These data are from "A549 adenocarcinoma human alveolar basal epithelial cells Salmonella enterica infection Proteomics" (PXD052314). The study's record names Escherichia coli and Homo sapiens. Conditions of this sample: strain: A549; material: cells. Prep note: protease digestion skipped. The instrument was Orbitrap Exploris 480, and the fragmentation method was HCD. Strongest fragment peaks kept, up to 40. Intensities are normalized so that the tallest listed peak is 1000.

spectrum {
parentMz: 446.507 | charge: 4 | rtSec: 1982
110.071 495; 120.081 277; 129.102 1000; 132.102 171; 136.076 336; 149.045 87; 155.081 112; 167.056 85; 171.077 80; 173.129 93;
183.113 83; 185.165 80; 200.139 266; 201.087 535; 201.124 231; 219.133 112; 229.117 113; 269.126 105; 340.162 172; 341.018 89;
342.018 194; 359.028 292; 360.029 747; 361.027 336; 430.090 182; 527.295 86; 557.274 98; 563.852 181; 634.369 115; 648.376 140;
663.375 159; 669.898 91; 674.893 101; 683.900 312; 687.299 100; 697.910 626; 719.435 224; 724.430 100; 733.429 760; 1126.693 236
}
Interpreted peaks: 201.087: y2-H2O | 269.126: internal PGGG | 340.162: internal PGGGA | 563.852: b10++ | 697.910: b14++ | 724.430: b15-H2O++ | 733.429: b15++ | 1126.693: b10
Peptide: KRVLESKSVVPGGGAVEA [uncertain, 60%]
Neutral mass: 1781.999 Da